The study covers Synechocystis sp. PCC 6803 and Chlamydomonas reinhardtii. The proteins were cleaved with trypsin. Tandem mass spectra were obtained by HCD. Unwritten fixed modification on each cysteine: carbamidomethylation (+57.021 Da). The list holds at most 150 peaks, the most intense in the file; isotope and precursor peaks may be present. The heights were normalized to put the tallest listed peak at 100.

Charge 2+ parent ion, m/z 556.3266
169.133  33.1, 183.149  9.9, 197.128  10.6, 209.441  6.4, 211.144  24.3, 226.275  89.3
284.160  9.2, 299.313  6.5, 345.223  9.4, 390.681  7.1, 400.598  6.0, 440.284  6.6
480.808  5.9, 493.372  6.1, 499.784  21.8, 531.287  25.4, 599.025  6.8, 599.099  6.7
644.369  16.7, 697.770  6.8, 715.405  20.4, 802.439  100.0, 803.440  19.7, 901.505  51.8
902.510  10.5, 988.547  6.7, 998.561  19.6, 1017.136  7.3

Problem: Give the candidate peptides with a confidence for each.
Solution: LPVSALGEGLR
Confidence: 99%

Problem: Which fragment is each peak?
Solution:
169.133,int. PV-CO
183.149,a2
197.128,int. PV
211.144,b2
284.160,int. PVS
345.223,y3
499.784,y10²⁺
531.287,y5
644.369,y6
715.405,y7
802.439,y8
803.440,y8 iso1
901.505,y9
902.510,y9 iso1
998.561,y10